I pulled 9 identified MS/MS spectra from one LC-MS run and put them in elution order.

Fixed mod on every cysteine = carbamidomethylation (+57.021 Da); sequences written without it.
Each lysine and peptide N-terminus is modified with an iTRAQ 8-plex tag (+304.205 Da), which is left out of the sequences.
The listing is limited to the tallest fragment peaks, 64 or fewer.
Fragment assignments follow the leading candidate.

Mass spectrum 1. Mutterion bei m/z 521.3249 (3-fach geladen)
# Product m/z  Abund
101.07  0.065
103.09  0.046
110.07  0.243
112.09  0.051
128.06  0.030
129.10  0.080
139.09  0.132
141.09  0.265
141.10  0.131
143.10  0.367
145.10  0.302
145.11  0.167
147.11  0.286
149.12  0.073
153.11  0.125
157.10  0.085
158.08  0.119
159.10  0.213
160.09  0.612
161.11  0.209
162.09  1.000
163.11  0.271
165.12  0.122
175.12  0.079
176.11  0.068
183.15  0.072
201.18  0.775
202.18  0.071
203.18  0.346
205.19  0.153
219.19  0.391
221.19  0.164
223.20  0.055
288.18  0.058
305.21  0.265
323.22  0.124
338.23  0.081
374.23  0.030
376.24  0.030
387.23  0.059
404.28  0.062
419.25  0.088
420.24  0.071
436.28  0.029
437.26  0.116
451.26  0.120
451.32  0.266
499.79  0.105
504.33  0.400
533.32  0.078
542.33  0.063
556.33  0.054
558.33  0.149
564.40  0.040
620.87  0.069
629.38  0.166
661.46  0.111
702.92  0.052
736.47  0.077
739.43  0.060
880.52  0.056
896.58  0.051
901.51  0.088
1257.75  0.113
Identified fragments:
451.32,y1 +K
564.40,y2 +L
661.46,y3 +P
419.25,b1 +N
288.18,b2^2 +R
387.23,b4^2 +PT
901.51,b5 +Q
451.26,b5^2
499.79,b6^2 +P
556.33,b7^2 +L
558.33,b2-NH3
101.07,Imm-Q
112.09,Imm-R-NH3
305.21,cleaved tag
Putative peptide: NRPTQPLK (probable)
Backbone bonds with an ion: 6 of 7
Observed mass: 1560.953 Da
Residues the ladder does not order: P3-T4

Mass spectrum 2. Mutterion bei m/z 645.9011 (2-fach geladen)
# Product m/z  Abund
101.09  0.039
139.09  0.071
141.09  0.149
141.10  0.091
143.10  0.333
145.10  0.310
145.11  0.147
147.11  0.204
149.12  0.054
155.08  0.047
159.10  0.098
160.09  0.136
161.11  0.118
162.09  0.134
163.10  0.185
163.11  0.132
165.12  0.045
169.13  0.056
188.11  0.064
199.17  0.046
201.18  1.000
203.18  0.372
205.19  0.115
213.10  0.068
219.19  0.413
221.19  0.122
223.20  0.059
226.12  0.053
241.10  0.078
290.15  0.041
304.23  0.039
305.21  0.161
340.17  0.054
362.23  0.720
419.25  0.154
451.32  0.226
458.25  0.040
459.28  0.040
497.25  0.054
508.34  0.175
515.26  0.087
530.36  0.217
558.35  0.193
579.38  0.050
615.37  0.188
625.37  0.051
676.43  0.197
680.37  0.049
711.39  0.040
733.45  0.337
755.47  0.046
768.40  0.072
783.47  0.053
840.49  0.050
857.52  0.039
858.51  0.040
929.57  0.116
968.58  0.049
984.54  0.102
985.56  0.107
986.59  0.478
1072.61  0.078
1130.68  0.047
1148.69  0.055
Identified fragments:
451.32,y1 +K
508.34,y2 +G
579.38,y3 +A
676.43,y4 +P
733.45,y5 +G
929.57,y7 +PV
362.23,b1 +G
558.35,b3 +PV
615.37,b4 +G
783.47,b6 +PA
840.49,b7 +G
530.36,a3
755.47,a6
226.12,GPA internal
305.21,cleaved tag
Putative peptide: GPVGPAGK (confident)
Backbone bonds with an ion: 6 of 7
Observed mass: 1289.788 Da
Residues the ladder does not order: P2-V3

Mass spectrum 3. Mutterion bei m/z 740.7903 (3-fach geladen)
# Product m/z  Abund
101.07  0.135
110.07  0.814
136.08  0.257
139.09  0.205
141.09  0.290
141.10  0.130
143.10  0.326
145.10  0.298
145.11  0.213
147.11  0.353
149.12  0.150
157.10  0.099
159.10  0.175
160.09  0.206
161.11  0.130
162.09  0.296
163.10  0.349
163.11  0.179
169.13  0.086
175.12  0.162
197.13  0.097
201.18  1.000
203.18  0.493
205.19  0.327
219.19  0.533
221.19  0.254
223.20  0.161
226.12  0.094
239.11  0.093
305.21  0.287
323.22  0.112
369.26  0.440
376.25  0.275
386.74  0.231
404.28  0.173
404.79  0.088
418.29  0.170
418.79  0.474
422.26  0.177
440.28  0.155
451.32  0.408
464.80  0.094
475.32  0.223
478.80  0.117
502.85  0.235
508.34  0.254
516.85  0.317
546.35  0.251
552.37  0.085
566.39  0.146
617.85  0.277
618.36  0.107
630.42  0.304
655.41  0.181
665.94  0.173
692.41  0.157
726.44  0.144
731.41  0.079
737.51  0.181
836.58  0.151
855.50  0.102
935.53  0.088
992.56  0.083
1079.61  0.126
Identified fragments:
451.32,y1 +K
508.34,y2 +G
655.41,y3 +F
726.44,y4 +A
692.41,y10^2
737.51,b1 +K
369.26,b1^2
836.58,b2 +V
418.79,b2^2
516.85,b4^2 +PV
566.39,b5^2 +V
630.42,b6^2 +Q
665.94,b7^2 +A
101.07,Imm-Q
136.08,Imm-Y
305.21,cleaved tag
Putative peptide: KVPVVQAYAFGK as its M+1 isotope (confident)
Backbone bonds with an ion: 10 of 11
Observed mass: 2219.349 Da (M+1 peak)
Residues the ladder does not order: P3-V4

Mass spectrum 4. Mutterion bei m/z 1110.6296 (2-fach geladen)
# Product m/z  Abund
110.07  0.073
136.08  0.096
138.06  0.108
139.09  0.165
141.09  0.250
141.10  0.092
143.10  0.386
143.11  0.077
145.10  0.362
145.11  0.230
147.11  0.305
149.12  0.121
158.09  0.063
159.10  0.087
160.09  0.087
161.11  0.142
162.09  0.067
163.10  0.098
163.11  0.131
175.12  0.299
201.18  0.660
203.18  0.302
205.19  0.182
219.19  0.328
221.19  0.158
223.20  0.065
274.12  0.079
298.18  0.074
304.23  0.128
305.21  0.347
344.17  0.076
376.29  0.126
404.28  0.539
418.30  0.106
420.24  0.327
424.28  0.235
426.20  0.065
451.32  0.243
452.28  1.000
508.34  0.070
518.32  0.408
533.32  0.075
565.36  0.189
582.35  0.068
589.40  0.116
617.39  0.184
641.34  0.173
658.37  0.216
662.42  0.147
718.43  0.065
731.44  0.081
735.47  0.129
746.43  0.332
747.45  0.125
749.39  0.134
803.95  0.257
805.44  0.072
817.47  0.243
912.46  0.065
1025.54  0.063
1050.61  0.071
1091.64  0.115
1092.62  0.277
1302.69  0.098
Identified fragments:
451.32,y1 +K
508.34,y2 +G
565.36,y3 +G
735.47,y5 +GL
1091.64,y8 +NLE
404.28,b1 +V
518.32,b2 +N
617.39,b3 +V
746.43,b4 +E
817.47,b5 +A
718.43,y5-NH3
376.29,a1
589.40,a3
426.20,PDVN internal
305.21,cleaved tag
Putative peptide: VNVEAPDVNLEGLGGK as its M+1 isotope (confident)
Backbone bonds with an ion: 10 of 15
Observed mass: 2219.245 Da (M+1 peak)
Residues the ladder does not order: P6-V8, N9-E11, G12-L13

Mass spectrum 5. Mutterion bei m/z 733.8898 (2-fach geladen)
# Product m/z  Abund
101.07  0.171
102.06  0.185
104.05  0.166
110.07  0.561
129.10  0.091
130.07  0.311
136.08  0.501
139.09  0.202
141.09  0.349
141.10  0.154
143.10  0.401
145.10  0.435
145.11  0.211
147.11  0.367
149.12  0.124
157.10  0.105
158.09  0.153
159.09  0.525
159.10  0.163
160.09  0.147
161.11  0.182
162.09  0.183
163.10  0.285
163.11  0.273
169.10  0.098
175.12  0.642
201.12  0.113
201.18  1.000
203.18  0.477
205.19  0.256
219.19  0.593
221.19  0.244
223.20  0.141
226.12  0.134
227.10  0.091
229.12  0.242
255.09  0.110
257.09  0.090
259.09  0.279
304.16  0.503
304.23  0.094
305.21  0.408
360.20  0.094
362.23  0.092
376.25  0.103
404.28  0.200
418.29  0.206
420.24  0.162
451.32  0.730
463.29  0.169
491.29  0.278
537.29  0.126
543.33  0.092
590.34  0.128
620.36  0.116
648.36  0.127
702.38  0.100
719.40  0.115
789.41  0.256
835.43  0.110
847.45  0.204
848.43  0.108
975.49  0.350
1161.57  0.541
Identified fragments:
175.12,y1 +R
304.16,y2 +E
702.38,y6
789.41,y7 +S
975.49,y8 +W
491.29,b1 +W
835.43,b4 +WSA
158.09,y1-NH3
463.29,a1
102.06,Imm-E
159.09,Imm-W
Putative peptide: WWSAVVEER as its M+1 isotope (confident)
Backbone bonds with an ion: 6 of 8
Observed mass: 1465.765 Da (M+1 peak)
Residues the ladder does not order: V5-E7

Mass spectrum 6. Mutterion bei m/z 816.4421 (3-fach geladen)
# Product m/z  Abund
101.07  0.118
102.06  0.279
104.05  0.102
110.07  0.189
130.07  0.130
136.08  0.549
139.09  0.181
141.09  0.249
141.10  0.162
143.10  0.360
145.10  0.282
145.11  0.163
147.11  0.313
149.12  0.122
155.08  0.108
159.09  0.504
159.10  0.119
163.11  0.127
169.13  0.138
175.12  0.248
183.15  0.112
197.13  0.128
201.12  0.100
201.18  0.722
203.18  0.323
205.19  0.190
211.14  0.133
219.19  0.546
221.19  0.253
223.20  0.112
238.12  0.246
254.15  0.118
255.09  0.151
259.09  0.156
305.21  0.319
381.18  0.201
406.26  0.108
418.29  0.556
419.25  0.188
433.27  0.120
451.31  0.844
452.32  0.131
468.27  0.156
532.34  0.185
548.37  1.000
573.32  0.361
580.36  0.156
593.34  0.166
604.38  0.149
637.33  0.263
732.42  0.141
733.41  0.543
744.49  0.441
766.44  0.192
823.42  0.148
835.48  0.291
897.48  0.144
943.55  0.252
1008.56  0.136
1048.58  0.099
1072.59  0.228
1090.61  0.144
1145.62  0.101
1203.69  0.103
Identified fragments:
451.31,y1 +K
1048.58,y6
1145.62,y7 +P
573.32,y7^2
418.29,b1 +L
604.38,b2 +W
733.41,b3 +E
943.55,b5 +PL
381.18,PPAD internal
101.07,Imm-Q
102.06,Imm-E
159.09,Imm-W
305.21,cleaved tag
Putative peptide: LWEPLVEEPPADQWK as its M+2 isotope (confident)
Backbone bonds with an ion: 7 of 14
Observed mass: 2446.304 Da (M+2 peak)
Residues the ladder does not order: P4-L5, V6-E8, P10-W14

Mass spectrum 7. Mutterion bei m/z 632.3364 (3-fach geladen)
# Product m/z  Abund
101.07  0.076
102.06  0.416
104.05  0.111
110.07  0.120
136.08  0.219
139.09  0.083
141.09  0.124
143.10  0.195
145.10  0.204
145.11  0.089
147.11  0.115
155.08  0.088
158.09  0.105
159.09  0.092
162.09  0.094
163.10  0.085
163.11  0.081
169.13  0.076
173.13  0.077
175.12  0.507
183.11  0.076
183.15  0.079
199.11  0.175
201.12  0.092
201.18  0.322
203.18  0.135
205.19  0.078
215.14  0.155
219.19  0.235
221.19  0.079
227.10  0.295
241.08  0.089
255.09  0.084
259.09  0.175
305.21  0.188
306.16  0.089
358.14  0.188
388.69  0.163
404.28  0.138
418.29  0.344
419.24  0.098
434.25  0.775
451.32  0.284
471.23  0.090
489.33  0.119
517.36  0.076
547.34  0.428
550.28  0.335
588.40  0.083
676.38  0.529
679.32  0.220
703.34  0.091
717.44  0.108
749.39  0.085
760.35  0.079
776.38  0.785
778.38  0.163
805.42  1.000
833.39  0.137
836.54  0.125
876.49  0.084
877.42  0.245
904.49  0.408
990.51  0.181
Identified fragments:
175.12,y1 +R
306.16,y2 +M
419.24,y3 +L
550.28,y4 +M
679.32,y5 +E
776.38,y6 +P
388.69,y6^2
877.42,y7 +T
990.51,y8 +L
434.25,b1 +E
547.34,b2 +I
676.38,b3 +E
805.42,b4 +E
904.49,b5 +V
158.09,y1-NH3
876.49,a5
199.11,TP internal
215.14,LT internal
227.10,PE internal
241.08,EE-H2O internal
259.09,EE internal
358.14,PEM internal
471.23,PEML internal
102.06,Imm-E
104.05,Imm-M
Putative peptide: EIEEVLTPEMLMR as its M+1 isotope (confident)
Backbone bonds with an ion: 12 of 12
Observed mass: 1893.987 Da (M+1 peak)
Residues the ladder does not order: none

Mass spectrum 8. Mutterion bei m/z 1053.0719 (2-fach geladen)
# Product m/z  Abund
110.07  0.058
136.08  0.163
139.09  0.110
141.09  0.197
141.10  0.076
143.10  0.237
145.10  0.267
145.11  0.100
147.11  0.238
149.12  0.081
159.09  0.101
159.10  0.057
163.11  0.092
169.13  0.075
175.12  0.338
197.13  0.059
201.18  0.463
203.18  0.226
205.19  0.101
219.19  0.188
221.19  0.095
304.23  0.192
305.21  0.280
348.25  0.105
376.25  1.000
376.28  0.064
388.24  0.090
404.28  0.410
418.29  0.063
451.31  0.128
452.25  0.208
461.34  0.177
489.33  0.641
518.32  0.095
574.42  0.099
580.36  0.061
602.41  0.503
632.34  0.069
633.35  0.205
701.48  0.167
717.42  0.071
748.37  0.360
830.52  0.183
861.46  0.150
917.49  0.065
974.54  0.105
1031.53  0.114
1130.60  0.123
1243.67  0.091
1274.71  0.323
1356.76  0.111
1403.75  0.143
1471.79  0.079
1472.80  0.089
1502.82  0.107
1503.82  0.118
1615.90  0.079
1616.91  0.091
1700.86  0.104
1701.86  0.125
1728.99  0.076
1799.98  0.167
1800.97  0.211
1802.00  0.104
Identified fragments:
175.12,y1 +R
632.34,y5
917.49,y7 +WV
1031.53,y8 +N
1130.60,y9 +V
1243.67,y10 +I
1356.76,y11 +I
1471.79,y12 +D
1700.86,y14 +ND
404.28,b1 +V
518.32,b2 +N
633.35,b3 +D
748.37,b4 +D
861.46,b5 +I
974.54,b6 +I
1472.80,b10
376.28,a1
159.09,Imm-W
1701.86,y14 isotope
Putative peptide: VNDDIIVNWVNETLR as its M+1 isotope (confident)
Backbone bonds with an ion: 10 of 14
Observed mass: 2104.129 Da (M+1 peak)
Residues the ladder does not order: W9-V10, N11-L14

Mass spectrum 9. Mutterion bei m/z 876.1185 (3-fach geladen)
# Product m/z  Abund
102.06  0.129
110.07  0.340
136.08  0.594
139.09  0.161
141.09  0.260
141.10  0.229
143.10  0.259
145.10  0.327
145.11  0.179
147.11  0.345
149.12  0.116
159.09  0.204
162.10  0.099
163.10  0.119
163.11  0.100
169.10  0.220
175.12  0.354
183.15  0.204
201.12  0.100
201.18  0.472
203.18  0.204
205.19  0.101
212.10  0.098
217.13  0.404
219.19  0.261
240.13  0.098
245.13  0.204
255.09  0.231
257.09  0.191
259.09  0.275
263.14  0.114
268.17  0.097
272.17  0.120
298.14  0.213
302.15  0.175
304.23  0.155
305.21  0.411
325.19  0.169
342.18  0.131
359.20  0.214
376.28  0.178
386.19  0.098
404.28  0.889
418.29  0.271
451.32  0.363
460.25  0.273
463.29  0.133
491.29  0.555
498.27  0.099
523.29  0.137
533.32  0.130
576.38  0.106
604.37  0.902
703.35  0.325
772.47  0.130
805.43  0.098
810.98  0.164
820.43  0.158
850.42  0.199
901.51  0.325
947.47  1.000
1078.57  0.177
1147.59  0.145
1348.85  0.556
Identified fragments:
175.12,y1 +R
359.20,y3 +PS
460.25,y4 +T
703.35,y6 +GW
850.42,y7 +F
947.47,y8 +P
1147.59,y10 +SL
491.29,b1 +W
604.37,b2 +L
772.47,b4 +PA
901.51,b5 +E
245.13,y2-NH3
342.18,y3-NH3
463.29,a1
576.38,a2
298.14,PAE internal
302.15,PFG internal
102.06,Imm-E
136.08,Imm-Y
159.09,Imm-W
305.21,cleaved tag
Putative peptide: WLPAEYEDGLSLPFGWTPSR as its M+1 isotope (confident)
Backbone bonds with an ion: 11 of 19
Observed mass: 2625.334 Da (M+1 peak)
Residues the ladder does not order: P3-A4, Y6-L10, S11-L12, G15-W16, P18-S19

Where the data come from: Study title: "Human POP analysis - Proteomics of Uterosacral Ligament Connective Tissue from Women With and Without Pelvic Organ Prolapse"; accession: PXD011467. Sample organism: Homo sapiens. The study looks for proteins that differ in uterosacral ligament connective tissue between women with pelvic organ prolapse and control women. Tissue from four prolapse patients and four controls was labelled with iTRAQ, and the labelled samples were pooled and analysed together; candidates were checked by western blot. Sample conditions: material: uterosacral ligament connective tissue. enzyme=trypsin. Instrument used: Q Exactive.